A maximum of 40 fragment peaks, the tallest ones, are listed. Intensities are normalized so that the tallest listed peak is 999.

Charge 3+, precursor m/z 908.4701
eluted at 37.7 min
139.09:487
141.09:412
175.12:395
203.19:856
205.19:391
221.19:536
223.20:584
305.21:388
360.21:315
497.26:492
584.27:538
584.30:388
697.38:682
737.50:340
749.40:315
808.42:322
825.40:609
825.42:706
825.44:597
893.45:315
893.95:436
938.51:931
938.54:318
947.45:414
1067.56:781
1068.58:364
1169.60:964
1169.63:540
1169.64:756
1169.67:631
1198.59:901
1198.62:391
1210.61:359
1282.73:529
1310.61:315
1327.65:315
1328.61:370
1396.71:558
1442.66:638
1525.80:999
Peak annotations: 1525.80 [b8]; 938.51 [y8]; 1198.59 [y10]; 1067.56 [y9]; 1169.64 [b5]; 825.42 [y7]; 697.38 [y6]; 1282.73 [b6]; 497.26 [y4]; 893.95 [b10 2+ 13C]; 175.12 [y1]; 305.21 [whole tag]; 584.30 [y5]; 808.42 [y7-NH3]; 893.45 [b10 2+]; 1310.61 [y11-NH3]; 1327.65 [y11]
Peptide: [iTRAQ8plex]-K[iTRAQ8plex]MEGDLNEMEIQLSHANR
P(correct): 98%
Mods: an iTRAQ 8-plex tag on the N-terminus and an iTRAQ 8-plex tag on K1
Formula: C100[13C]14H191N33[15N]2O37S2
Calculated mass: 2722.3992 Da
Measured neutral mass: 2722.388 Da
Order taken from the database: K1-D5, H15-N17

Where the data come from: Sample: Felis catus. Sample conditions: time: 7 days post-infection. Digested with trypsin. Acquired on TripleTOF 5600.